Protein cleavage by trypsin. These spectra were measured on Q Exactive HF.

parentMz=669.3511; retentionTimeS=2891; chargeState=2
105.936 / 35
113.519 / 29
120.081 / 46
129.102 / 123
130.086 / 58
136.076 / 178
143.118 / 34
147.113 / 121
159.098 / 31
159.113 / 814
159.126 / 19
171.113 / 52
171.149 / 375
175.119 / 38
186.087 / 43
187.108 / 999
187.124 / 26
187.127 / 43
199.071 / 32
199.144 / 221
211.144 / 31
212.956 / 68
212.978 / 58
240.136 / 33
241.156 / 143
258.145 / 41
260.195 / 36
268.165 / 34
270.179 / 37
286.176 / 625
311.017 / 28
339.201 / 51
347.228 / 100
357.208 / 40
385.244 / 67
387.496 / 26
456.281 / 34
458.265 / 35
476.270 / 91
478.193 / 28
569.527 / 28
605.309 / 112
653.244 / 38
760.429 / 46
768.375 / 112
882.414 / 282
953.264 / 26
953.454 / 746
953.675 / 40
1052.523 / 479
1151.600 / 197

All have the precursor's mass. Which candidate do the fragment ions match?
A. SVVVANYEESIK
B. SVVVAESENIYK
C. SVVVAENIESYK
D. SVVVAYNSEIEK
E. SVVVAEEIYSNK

Result: A, SVVVANYEESIK. Number of matched b and y ions: 14 for A, 9 for B, 9 for C, 10 for D and 9 for E.

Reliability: 99%
Fragment matches: 187.108 = b(2) | 159.113 = a(2) | 953.454 = y(8) | 286.176 = b(3) | 1052.523 = y(9) | 171.149 = int(VV-CO) | 882.414 = y(7) | 199.144 = int(VV) | 1151.600 = y(10) | 136.076 = Imm-Y | 129.102 = y(1)-H2O | 147.113 = y(1) | 605.309 = y(5) | 768.375 = y(6) | 347.228 = y(3) | 476.270 = y(4) | 385.244 = b(4) | 130.086 = y(1)-NH3 | 171.113 = int(VA) | 186.087 = int(AN) | 270.179 = int(VVA) | 260.195 = y(2) | 458.265 = y(4)-H2O | 268.165 = b(3)-H2O | 143.118 = int(VA-CO) | 456.281 = b(5) | 478.193 = int(ANYE)